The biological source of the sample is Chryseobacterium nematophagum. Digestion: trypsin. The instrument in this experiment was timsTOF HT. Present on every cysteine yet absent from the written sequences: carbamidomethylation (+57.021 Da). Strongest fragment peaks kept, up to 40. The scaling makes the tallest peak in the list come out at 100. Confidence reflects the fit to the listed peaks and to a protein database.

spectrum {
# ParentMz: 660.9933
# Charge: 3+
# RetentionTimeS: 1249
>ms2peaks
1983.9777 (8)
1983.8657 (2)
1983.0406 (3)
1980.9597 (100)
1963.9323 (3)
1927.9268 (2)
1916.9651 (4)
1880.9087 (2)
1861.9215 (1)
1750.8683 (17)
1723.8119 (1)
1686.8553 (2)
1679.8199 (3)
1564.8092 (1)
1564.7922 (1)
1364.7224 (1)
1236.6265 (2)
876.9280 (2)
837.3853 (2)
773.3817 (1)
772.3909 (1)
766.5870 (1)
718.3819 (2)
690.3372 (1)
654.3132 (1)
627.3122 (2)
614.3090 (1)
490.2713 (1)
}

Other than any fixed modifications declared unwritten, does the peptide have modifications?
Yes (oxidation on M12).

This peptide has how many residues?
Residue count: 18.

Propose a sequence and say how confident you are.
TEADEAKKSALM[Oxidation]AESQQK
Estimated confidence: near certain, 99%

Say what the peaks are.
490.27 y4, 690.34 y6, 837.39 y7, 1236.63 y11, 1364.72 y12, 718.38 y13(2+), 1564.79 y14, 1679.82 y15, 1750.87 y16, 627.31 y17(3+), 773.38 y7-CH4SO, 1861.92 y17-H2O, 1980.96 precursor